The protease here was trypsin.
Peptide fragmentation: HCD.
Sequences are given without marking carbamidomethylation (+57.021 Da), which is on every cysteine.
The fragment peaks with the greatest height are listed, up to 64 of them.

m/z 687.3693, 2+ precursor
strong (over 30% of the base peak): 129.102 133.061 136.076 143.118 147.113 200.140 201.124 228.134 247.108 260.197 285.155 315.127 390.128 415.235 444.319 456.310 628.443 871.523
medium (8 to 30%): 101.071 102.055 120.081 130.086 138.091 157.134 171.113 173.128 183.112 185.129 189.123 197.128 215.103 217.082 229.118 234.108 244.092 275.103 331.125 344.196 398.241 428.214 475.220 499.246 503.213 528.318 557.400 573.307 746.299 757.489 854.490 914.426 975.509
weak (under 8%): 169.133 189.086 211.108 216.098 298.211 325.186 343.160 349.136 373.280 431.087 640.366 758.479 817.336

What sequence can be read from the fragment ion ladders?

At charge 2+, a precursor m/z of 687.3693 gives a neutral mass of 1372.724 Da.

We read the y series from the C-terminus, starting from water plus a proton (19.018):
y1 147.113: +128.095 = K
y2 260.197: +113.084 = L/I
y3 373.280: +113.083 = L/I
y4 444.319: +71.039 = A
y5 557.400: +113.081 = L/I
y6 628.443: +71.043 = A
y7 757.489: +129.046 = E
y8 871.523: +114.034 = N
What remains between the final y ion and the whole peptide (MH+)? 502.21 = an unassigned stretch

b series from the N-terminal end, starting value H+ (1.007):
b? 275.103: +274.096 = an unassigned stretch
b? 390.128: +115.025 = D
b? 503.213: +113.085 = L/I
b? 746.299: +243.086 = a gap consistent with D + Q, or E + N, or G + W
b? 817.336: +71.037 = A

So far the sequence reads {274.096}DLNEALALLK, with masses in place of the unread parts. Leu and Ile weigh the same, so both are written L.

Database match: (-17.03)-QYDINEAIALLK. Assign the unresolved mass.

274.096 Da is (-17.03)-QY, whose residues add up to 274.095.
The whole peptide comes to 1372.724 Da, against 1372.724 measured.

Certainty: very strong
Interpreted peaks:
147.113  y1
260.197  y2
373.280  y3
444.319  y4
557.400  y5
628.443  y6
757.489  y7
871.523  y8
275.103  b2
390.128  b3
503.213  b4
746.299  b6
817.336  b7
129.102  y1-H2O
130.086  y1-NH3
854.490  y8-NH3
247.108  a2
475.220  a4
298.211  int. IAL
315.127  int. NEA
343.160  int. DIN
428.214  int. INEA
101.071  imm Q
102.055  imm E
136.076  imm Y